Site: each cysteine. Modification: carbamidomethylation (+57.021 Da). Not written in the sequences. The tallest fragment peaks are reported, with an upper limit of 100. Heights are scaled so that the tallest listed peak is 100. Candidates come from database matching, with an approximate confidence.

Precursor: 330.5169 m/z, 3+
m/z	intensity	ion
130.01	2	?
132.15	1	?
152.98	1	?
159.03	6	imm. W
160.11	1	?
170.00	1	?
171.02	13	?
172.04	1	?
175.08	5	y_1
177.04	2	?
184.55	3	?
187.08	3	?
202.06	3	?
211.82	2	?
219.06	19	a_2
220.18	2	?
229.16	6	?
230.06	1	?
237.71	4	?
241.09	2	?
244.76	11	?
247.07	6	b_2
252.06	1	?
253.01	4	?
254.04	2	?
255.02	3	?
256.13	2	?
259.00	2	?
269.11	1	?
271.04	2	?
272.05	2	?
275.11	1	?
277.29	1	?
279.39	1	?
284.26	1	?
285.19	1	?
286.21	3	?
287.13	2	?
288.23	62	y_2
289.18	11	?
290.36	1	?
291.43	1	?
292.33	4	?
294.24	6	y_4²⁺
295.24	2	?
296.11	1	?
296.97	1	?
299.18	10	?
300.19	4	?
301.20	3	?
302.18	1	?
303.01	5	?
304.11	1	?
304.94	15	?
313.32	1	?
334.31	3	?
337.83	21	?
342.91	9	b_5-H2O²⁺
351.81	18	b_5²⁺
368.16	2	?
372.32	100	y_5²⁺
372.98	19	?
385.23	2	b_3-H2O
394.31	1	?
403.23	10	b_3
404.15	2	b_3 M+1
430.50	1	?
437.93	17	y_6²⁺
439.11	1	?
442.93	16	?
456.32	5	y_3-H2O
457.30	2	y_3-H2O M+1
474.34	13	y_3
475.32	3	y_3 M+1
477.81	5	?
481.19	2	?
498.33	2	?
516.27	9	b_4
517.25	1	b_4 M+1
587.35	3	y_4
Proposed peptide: DMRLWLR, 99%
Error: +1.2 ppm; Matched intensity: 57%; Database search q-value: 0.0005; From protein: Probable argininosuccinate lyase (argx, P50514); Location: 120-126; Measured neutral mass: 988.529 Da; Order taken from the database: none

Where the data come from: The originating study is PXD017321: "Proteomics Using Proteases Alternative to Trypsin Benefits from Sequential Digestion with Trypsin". The sample was taken from Schizosaccharomyces pombe OY26. The sample: strain: oy26; material: whole cell lysate; extract: in-gel digest with AspN. The enzyme used for digestion was Asp-N. Instrument: LTQ Orbitrap Elite; fragmentation: CID. Fragment masses are of low resolution, good to about 0.5 m/z.